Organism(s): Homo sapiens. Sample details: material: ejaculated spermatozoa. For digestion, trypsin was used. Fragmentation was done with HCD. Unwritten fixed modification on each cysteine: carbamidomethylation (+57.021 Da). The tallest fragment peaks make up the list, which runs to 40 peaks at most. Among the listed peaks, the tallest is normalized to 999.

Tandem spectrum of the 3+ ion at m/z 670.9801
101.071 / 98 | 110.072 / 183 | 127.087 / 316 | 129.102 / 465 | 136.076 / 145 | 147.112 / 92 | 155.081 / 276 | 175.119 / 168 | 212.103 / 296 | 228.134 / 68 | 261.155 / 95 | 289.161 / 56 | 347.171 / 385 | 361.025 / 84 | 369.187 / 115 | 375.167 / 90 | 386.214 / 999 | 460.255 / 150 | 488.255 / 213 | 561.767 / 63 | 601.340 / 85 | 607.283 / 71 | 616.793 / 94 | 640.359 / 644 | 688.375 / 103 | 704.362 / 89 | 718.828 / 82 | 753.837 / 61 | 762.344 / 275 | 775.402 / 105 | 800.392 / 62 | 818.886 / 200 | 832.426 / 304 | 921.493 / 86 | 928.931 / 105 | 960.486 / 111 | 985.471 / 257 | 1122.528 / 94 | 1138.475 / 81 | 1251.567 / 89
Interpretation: GPGYLSADQHGQEGLDPNR
Conf.: 0.99
Formula: C84H127N27O31
Calculated monoisotopic mass: 2009.9191 Da
Share of listed intensity explained: 60%
Bonds covered: 11 of 18
From protein: Glutamine-rich protein 2 (QRICH2, Q9H0J4)
Fragment annotation: 101.07 (immonium Q) | 110.07 (immonium H) | 127.09 (a2) | 136.08 (immonium Y) | 155.08 (b2) | 175.12 (y1) | 212.10 (b3) | 289.16 (y2) | 347.17 (a4) | 369.19 (y3-NH3) | 375.17 (b4) | 386.21 (y3) | 561.77 (y10++) | 616.79 (y11-H2O++) | 718.83 (y13++) | 753.84 (y14-NH3++) | 762.34 (y14++) | 800.39 (y7) | 818.89 (y15++) | 928.93 (y17++) | 985.47 (y9) | 1122.53 (y10)